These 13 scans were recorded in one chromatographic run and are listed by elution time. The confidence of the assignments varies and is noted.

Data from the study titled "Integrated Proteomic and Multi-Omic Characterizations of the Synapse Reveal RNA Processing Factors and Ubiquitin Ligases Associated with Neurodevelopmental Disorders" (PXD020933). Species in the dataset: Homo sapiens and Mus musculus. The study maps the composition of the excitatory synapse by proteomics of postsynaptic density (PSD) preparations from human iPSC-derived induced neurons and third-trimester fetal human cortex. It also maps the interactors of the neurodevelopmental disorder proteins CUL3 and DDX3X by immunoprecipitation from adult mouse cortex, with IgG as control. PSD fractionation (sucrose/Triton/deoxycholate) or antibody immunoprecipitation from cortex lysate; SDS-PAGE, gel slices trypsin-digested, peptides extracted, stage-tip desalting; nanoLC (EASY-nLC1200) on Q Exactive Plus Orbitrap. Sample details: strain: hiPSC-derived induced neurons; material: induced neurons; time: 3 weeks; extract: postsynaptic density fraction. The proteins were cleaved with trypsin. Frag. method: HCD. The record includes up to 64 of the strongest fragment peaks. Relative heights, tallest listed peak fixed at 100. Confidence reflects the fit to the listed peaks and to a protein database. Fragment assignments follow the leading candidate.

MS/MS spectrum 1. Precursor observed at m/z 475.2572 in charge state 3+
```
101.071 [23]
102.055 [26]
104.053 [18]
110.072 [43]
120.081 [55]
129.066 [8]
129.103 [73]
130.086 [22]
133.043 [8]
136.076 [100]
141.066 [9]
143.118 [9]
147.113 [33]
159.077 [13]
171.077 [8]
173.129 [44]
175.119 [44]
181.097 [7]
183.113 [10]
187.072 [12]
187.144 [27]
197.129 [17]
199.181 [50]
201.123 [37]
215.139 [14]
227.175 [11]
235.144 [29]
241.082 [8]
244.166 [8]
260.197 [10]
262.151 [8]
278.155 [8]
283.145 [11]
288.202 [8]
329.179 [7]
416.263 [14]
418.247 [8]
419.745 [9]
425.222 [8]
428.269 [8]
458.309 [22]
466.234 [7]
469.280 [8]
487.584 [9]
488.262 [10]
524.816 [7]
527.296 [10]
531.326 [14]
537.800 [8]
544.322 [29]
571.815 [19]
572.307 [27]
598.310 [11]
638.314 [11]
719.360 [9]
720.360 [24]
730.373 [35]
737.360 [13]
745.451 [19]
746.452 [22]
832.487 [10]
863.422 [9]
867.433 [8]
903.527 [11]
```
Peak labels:
- 175.119: y1 +R
- 418.247: y3 +KD
- 531.326: y4 +L
- 745.451: y6 +TI
- 832.487: y7 +S
- 903.527: y8 +A
- 571.815: y10-H2O²⁺
- 572.307: y10-NH3²⁺
- 235.144: a2
- 101.071: immonium Q
- 102.055: immonium E
- 136.076: immonium Y
- 746.452: y6 M+1
Rank 1: VYQEASTILKDR at M+1
How sure: 85%
Other contenders: none in contention
Intensity explained: 29%
Precursor neutral mass: 1422.750 Da (M+1 peak)

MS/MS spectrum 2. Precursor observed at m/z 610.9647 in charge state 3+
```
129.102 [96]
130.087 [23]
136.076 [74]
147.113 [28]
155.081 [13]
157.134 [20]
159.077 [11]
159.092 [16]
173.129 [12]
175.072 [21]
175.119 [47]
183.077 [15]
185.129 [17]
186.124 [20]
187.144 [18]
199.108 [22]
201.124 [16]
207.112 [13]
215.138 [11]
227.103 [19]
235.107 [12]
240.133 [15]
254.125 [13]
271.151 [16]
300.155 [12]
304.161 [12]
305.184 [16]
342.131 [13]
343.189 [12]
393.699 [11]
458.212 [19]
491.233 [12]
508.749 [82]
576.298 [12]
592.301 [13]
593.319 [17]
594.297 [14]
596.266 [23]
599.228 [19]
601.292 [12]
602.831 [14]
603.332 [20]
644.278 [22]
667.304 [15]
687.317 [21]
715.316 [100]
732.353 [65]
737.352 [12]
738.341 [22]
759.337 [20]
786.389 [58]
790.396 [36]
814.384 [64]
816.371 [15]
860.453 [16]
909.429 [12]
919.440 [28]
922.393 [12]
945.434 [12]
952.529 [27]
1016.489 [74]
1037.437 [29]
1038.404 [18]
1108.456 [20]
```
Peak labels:
- 147.113: y1 +K
- 305.184: y3 +SA
- 790.396: y7
- 919.440: y8 +E
- 1016.489: y9 +P
- 508.749: y9²⁺
- 343.189: b2 +WR
- 458.212: b3 +N(deam)
- 644.278: b5 +GE
- 715.316: b6 +A
- 814.384: b7 +V
- 129.102: y1-H2O
- 130.087: y1-NH3
- 201.124: y2-NH3
- 687.317: a6
- 786.389: a7
- 300.155: EAV internal
- 342.131: PED internal
- 599.228: PEDEQ internal
- 159.092: immonium W
Rank 1: WRN(deam)GEAVPEDEQISAK at M+1
How sure: 85%
Other contenders: none in contention
Intensity explained: 47%
Precursor neutral mass: 1829.872 Da (M+1 peak)

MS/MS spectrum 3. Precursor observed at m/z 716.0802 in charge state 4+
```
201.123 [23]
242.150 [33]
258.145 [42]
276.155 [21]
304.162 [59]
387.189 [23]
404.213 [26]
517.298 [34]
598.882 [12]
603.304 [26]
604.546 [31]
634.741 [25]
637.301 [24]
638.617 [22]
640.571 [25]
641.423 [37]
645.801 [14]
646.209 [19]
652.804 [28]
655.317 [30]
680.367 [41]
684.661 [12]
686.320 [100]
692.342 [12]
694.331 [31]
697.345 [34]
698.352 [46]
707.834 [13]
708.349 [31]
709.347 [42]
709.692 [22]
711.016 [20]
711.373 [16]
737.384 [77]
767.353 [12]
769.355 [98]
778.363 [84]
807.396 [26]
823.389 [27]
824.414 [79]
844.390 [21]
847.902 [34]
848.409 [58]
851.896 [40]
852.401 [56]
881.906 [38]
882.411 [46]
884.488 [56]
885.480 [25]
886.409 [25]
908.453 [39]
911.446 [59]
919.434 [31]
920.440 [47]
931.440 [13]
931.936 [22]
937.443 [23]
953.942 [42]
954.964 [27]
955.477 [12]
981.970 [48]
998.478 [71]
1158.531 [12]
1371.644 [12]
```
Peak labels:
- 276.155: y2 +EK
- 404.213: y3 +Q
- 517.298: y4 +I
- 680.367: y5 +Y
- 737.384: y6 +G
- 824.414: y7 +S
- 911.446: y8 +S
- 998.478: y9 +S
- 242.150: b3 +AVA
- 1371.644: b13
- 686.320: b13²⁺
- 778.363: b15²⁺ +PS
- 851.896: b16²⁺ +F
- 258.145: y2-H2O
- 387.189: y3-NH3
- 807.396: y7-NH3
- 769.355: b15-H2O²⁺
- 852.401: b16²⁺ M+1
Rank 1: AVAC(cam)SDKN(deam)GRPVDPSFC(cam)SSSGYIQEK at M+1
How sure: 90%
Other contenders: none in contention
Intensity explained: 41%
Precursor neutral mass: 2860.292 Da (M+1 peak)

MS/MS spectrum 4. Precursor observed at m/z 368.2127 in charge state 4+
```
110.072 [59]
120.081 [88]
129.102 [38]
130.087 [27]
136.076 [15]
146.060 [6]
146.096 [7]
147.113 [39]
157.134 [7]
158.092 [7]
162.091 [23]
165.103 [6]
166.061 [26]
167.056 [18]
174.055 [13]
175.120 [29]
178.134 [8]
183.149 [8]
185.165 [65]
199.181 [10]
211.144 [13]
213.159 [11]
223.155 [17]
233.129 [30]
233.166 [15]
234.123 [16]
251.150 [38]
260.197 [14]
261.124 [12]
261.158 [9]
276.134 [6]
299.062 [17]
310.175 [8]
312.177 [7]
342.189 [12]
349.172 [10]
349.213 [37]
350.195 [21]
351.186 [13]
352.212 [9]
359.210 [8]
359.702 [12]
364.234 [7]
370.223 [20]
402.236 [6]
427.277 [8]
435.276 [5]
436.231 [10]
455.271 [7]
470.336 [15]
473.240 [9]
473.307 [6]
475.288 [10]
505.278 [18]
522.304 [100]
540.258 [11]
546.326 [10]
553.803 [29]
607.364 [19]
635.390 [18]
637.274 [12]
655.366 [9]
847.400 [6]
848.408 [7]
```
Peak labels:
- 147.113: y1 +K
- 260.197: y2 +I
- 470.336: y4 +PL
- 505.278: y8²⁺
- 553.803: y9²⁺ +P
- 364.234: b3 +LLH
- 129.102: y1-H2O
- 130.087: y1-NH3
- 199.181: a2
- 110.072: immonium H
Rank 1: LLHPPSHW(diox)PLIK
How sure: 35%
Other contenders: none in contention
Precursor neutral mass: 1468.822 Da

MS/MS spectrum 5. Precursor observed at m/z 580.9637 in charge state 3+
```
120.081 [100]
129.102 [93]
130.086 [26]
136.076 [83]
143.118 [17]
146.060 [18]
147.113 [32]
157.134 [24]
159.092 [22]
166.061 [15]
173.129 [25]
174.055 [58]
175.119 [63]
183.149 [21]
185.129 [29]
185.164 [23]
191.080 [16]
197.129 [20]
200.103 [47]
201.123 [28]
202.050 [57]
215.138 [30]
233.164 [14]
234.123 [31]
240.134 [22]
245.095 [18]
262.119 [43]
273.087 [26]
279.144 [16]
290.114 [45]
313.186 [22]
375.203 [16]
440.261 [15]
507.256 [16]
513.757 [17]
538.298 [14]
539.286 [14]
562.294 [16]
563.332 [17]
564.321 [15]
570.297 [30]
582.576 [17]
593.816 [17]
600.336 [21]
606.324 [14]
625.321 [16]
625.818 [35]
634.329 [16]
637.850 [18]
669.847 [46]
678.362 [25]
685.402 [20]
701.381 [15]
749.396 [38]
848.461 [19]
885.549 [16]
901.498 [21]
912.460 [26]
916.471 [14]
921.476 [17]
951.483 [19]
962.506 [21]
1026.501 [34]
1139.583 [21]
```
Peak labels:
- 175.119: y1 +R
- 563.332: y4 +M(ox)LK
- 678.362: y5 +D
- 749.396: y6 +A
- 375.203: y6²⁺
- 912.460: y7 +Y
- 1026.501: y8 +N
- 513.757: y8²⁺
- 1139.583: y9 +L
- 570.297: y9²⁺
- 634.329: y10²⁺ +Q
- 669.847: y11²⁺ +A
- 290.114: b2 +W(diox)A
- 685.402: y6-CH4SO
- 848.461: y7-CH4SO
- 962.506: y8-CH4SO
- 538.298: y9-CH4SO²⁺
- 625.321: y10-H2O²⁺
- 625.818: y10-NH3²⁺
- 637.850: y11-CH4SO²⁺
- 191.080: a1
- 262.119: a2
- 313.186: IAQ internal
- 136.076: immonium Y
- 159.092: immonium W
Rank 1: W(diox)AIAQLNYADM(ox)LKR
How sure: 90%
Other contenders: none in contention
Intensity explained: 41%
Precursor neutral mass: 1739.869 Da

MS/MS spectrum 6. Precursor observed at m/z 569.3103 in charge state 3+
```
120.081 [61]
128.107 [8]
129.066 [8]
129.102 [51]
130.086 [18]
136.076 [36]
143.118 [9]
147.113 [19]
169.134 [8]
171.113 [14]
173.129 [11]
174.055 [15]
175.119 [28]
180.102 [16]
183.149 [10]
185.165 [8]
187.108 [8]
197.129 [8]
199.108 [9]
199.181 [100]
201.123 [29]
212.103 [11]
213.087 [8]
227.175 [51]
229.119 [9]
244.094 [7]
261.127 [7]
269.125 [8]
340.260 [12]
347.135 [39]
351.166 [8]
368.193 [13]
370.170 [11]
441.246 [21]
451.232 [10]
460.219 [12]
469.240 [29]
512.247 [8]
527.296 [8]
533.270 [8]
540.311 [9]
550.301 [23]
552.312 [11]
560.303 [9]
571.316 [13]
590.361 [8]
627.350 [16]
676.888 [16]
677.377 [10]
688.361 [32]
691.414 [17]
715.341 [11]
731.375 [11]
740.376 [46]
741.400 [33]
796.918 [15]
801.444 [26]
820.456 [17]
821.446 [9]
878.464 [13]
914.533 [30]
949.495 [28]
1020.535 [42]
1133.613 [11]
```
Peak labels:
- 147.113: y1 +K
- 590.361: y5
- 691.414: y6 +T
- 820.456: y7 +E
- 949.495: y8 +E
- 1020.535: y9 +A
- 1133.613: y10 +L
- 740.376: y13²⁺ +GAW(diox)
- 796.918: y14²⁺ +L
- 227.175: b2 +IL
- 129.102: y1-H2O
- 130.086: y1-NH3
- 731.375: y13-H2O²⁺
- 199.181: a2
- 347.135: GAW(diox) internal
- 460.219: LGAW(diox) internal
Rank 1: ILGAW(diox)LAEETSSLRK
How sure: 85%
Other contenders: none in contention
Intensity explained: 40%
Precursor neutral mass: 1704.909 Da

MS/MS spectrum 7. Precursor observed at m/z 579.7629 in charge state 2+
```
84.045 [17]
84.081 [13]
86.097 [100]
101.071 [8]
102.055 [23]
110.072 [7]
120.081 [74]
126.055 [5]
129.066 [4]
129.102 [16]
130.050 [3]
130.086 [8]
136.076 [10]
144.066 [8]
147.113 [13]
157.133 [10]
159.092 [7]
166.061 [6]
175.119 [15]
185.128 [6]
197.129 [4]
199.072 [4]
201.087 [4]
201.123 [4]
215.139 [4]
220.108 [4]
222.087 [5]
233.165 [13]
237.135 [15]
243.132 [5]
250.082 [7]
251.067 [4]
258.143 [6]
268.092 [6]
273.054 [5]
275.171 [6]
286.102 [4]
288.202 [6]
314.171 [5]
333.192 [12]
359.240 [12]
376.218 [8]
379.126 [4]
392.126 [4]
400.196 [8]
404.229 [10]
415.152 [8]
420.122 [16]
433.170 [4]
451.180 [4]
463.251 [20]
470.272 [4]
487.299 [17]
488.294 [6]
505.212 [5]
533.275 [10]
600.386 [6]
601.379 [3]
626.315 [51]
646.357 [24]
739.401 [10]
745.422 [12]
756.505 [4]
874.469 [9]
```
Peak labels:
- 147.113: y1 +K
- 275.171: y2 +Q
- 376.218: y3 +T
- 463.251: y4 +S
- 626.315: y5 +Y
- 739.401: y6 +I
- 273.054: b2 +C(pyrocam)E
- 420.122: b3 +F
- 129.102: y1-H2O
- 130.086: y1-NH3
- 258.143: y2-NH3
- 392.126: a3
- 84.045: immonium E-H2O
- 84.081: immonium K-NH3
- 86.097: immonium L/I
- 101.071: immonium Q
- 102.055: immonium E
- 120.081: immonium F
- 136.076: immonium Y
Rank 1: C(pyrocam)EFIYSTQK
How sure: 75%
Other contenders: none in contention
Precursor neutral mass: 1157.511 Da

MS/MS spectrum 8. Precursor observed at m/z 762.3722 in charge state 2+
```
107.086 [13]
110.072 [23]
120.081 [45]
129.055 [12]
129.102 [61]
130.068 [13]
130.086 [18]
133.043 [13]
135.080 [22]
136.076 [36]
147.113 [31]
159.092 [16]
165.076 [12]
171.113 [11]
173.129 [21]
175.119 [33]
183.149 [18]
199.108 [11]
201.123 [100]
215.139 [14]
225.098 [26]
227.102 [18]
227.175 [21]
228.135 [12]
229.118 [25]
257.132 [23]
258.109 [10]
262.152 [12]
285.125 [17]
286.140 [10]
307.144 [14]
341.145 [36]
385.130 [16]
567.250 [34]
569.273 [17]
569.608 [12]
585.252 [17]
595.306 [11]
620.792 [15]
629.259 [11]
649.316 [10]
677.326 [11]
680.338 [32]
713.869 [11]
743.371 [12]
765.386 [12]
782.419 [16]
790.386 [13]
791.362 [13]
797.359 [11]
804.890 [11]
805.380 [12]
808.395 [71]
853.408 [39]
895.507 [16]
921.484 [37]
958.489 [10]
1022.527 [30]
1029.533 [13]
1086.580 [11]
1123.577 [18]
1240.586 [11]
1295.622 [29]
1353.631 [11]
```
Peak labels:
- 175.119: y1 +R
- 262.152: y2 +S
- 567.250: y4 +SW(diox)
- 680.338: y5 +L
- 808.395: y6 +Q
- 921.484: y7 +I
- 1022.527: y8 +T
- 1123.577: y9 +T
- 1295.622: y11 +GD
- 229.118: b2 +DI
- 286.140: b3 +G
- 790.386: y6-H2O
- 791.362: y6-NH3
- 585.252: b6-H2O
- 201.123: a2
- 159.092: immonium W
Rank 1: DIGDTTIQLSW(diox)SR
How sure: 90%
Other contenders: none in contention
Intensity explained: 37%
Precursor neutral mass: 1522.730 Da

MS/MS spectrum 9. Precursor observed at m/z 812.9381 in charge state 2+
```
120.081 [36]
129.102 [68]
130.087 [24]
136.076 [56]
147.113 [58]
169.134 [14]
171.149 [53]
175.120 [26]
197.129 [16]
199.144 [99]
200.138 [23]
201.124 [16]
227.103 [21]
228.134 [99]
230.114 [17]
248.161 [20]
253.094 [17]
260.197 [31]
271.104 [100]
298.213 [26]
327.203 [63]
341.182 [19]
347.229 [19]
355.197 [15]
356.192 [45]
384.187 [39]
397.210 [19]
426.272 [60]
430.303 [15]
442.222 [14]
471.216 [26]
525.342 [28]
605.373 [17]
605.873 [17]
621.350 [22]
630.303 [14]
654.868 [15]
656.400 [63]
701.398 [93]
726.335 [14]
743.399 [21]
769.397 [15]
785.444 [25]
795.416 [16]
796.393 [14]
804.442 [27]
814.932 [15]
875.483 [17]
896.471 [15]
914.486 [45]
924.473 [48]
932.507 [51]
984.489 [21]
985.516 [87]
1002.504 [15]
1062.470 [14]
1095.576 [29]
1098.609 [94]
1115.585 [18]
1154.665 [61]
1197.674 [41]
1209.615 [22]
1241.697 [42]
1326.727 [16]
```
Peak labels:
- 147.113: y1 +K
- 260.197: y2 +L
- 701.398: y6
- 1154.665: y10
- 1241.697: y11 +S
- 621.350: y11²⁺
- 271.104: b2 +(fo)-QN
- 384.187: b3 +I
- 471.216: b4 +S
- 924.473: b8
- 129.102: y1-H2O
- 130.087: y1-NH3
- 253.094: b2-H2O
- 356.192: a3
- 341.182: PDK internal
Rank 1: (fo)-QNISPDKIPWSALK
How sure: 40%
Other contenders: none in contention
Precursor neutral mass: 1623.862 Da

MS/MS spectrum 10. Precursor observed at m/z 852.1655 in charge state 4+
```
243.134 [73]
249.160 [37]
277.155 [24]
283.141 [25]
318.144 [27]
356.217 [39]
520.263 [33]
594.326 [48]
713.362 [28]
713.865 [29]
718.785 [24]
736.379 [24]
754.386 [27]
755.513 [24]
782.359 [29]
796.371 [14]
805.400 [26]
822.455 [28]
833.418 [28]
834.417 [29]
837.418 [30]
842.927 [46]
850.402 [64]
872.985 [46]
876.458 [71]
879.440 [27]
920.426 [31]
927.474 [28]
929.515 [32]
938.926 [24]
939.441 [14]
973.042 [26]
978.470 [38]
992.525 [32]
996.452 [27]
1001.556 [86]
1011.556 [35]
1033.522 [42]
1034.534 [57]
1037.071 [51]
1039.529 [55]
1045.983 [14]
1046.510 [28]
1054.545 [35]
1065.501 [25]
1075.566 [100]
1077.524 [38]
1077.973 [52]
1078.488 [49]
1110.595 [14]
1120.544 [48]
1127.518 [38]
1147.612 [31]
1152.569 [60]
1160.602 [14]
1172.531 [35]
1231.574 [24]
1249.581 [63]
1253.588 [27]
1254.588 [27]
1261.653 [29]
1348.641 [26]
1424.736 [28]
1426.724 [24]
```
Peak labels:
- 796.371: y13²⁺
- 938.926: y16²⁺ +GDL
- 996.452: y17²⁺ +N(deam)
- 1077.973: y18²⁺ +Y
- 1127.518: y19²⁺ +V
- 594.326: b5
- 876.458: b8 +PGQ
- 1039.529: b9 +Y
- 520.263: b9²⁺
- 1045.983: y18-CH4SO²⁺
Rank 1: HLLETPGQYLVYN(deam)GDLVEYDADHM(ox)AQLQR
How sure: 60%
Other contenders: none in contention
Precursor neutral mass: 3404.633 Da

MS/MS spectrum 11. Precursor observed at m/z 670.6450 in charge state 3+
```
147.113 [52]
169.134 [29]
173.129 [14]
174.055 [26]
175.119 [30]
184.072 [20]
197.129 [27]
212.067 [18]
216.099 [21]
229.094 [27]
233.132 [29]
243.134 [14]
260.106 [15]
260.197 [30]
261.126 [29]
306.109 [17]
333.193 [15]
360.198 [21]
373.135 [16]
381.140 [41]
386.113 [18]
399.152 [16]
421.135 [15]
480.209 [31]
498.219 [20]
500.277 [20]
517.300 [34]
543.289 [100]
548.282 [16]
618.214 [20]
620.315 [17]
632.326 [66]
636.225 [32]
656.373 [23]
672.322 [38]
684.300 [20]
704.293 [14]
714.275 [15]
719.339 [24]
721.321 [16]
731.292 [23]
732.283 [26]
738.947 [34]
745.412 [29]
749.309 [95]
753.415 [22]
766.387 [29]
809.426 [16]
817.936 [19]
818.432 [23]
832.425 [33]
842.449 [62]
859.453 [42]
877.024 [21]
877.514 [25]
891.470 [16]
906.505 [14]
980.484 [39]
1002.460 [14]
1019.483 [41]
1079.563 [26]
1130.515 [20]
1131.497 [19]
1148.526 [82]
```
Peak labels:
- 147.113: y1 +K
- 260.197: y2 +L
- 517.300: y4 +QE
- 632.326: y5 +D
- 745.412: y6 +L
- 859.453: y7 +N
- 1019.483: y8 +C(cam)
- 1148.526: y9 +E
- 306.109: b2 +SW(diox)
- 421.135: b3 +D
- 636.225: b5 +TN
- 749.309: b6 +L
- 500.277: y4-NH3
- 1002.460: y8-NH3
- 1130.515: y9-H2O
- 1131.497: y9-NH3
- 618.214: b5-H2O
- 732.283: b6-NH3
- 721.321: a6
- 373.135: DQE internal
Rank 1: SW(diox)DTNLIEC(cam)NLDQELK
How sure: 90%
Other contenders: none in contention
Intensity explained: 38%
Precursor neutral mass: 2008.913 Da

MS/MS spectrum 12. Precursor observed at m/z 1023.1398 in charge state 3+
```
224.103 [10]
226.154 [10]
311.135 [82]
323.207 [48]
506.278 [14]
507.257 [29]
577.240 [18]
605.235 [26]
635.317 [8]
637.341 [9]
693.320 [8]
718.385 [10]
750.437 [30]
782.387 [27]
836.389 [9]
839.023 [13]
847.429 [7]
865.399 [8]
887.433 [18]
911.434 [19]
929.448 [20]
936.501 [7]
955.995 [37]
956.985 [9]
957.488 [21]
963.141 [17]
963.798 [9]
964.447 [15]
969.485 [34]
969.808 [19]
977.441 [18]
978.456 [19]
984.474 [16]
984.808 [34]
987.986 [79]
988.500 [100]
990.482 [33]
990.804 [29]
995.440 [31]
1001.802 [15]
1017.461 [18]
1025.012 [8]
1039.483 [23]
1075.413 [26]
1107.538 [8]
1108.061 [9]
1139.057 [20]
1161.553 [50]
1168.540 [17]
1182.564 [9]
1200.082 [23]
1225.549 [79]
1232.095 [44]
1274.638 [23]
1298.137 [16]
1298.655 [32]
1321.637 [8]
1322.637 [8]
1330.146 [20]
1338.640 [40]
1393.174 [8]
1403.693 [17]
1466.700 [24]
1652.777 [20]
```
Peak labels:
- 506.278: y4
- 635.317: y5 +E
- 782.387: y6 +F
- 911.434: y7 +E
- 1039.483: y8 +Q
- 1168.540: y9 +E
- 1225.549: y10 +G
- 1338.640: y11 +I
- 1466.700: y12 +Q
- 1652.777: y13 +W
- 987.986: y16²⁺ +PPK
- 1139.057: y20²⁺
- 1232.095: y22²⁺ +GE
- 1330.146: y24²⁺ +PV
- 605.235: b6
- 865.399: b17²⁺
- 718.385: y6-CH4SO
- 847.429: y7-CH4SO
- 1161.553: y10-CH4SO
- 1274.638: y11-CH4SO
- 955.995: y16-CH4SO²⁺
- 1200.082: y22-CH4SO²⁺
- 1321.637: y24-NH3²⁺
- 1393.174: y26-H3PO4²⁺
- 224.103: b3-H2O
- 311.135: b4-H3PO4
- 507.257: b6-H3PO4
- 693.320: b8-H3PO4
- 995.440: b12-H3PO4
- 1075.413: b12-H2O
- 577.240: a6
- 990.482: parent-H3PO4³⁺
- 1001.802: parent-CH4SO³⁺
- 1017.461: parent-NH3³⁺
- 226.154: PK internal
- 323.207: PPK internal
- 750.437: PPKWQI internal
Rank 1: SPGS(ph)PVGEGTGSPPKWQIGEQEFEALM(ox)R
How sure: 60%
Other contenders: S(ph)PGSPVGEGTGSPPKWQIGEQEFEALM(ox)R - 35%
Too few site-determining ions to place the modification firmly.
Precursor neutral mass: 3066.398 Da

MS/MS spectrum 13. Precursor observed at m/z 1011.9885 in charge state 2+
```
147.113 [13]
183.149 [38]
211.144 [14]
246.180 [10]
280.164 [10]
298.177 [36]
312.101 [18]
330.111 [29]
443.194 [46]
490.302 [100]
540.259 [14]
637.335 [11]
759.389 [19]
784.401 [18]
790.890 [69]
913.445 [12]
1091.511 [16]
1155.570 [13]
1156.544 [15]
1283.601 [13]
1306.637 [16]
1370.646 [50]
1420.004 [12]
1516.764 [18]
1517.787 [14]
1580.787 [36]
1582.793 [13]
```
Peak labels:
- 147.113: y1 +K
- 246.180: y2 +V
- 490.302: y4 +PF
- 637.335: y5 +M(ox)
- 784.401: y6 +F
- 913.445: y7 +E
- 1283.601: y10 +QNQ
- 1370.646: y11 +S
- 1580.787: y13 +PL
- 790.890: y13²⁺
- 330.111: b3 +C(pyrocam)SV
- 443.194: b4 +L
- 1306.637: y11-CH4SO
- 312.101: b3-H2O
- 183.149: LP-CO internal
- 211.144: LP internal
- 280.164: PLS-H2O internal
- 298.177: PLS internal
Rank 1: C(pyrocam)SVLPLSQNQEFM(ox)PFVK
How sure: 70%
Other contenders: none in contention
Precursor neutral mass: 2021.962 Da